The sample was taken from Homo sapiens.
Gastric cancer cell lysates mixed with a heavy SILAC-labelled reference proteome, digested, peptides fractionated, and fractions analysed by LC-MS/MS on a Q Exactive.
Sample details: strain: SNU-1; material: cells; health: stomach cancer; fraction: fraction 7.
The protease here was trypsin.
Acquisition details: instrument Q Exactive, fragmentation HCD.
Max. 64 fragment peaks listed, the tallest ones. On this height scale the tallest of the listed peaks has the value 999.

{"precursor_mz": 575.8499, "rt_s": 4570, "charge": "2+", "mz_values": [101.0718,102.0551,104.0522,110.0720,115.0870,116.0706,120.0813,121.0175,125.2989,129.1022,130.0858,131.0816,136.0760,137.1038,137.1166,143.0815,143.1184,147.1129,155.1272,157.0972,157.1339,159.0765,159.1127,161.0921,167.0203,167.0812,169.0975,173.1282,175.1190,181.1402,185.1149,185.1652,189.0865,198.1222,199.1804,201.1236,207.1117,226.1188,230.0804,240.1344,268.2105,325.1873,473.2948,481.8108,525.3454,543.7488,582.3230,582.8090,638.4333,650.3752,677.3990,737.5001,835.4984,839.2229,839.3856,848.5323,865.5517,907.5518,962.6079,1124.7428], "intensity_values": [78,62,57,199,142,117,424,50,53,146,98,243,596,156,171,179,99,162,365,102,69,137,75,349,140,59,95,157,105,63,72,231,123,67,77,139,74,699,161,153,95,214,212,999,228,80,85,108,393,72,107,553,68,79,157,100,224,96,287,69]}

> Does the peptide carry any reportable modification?
Yes. What should be reported: a heavy SILAC label on K11.

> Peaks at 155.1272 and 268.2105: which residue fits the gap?
The match is leucine or isoleucine (L/I): gap 113.0833, residue mass 113.0841.

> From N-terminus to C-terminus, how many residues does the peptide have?
Peptide length = 11 residues.

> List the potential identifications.
TSPQVLGSILK[+8.0142] - 0.99

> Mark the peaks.
481.81 is y9²⁺; 737.50 is y7; 638.43 is y6; 155.13 is y1; 161.09 is a2; 962.61 is y9; 525.35 is y5; 865.55 is y8; 325.19 is internal PQV; 473.29 is y9-NH3²⁺; 137.12 is y1-H2O; 189.09 is b2; 848.53 is y8-NH3; 268.21 is y2; 582.32 is internal PQVLGS; 101.07 is imm. Q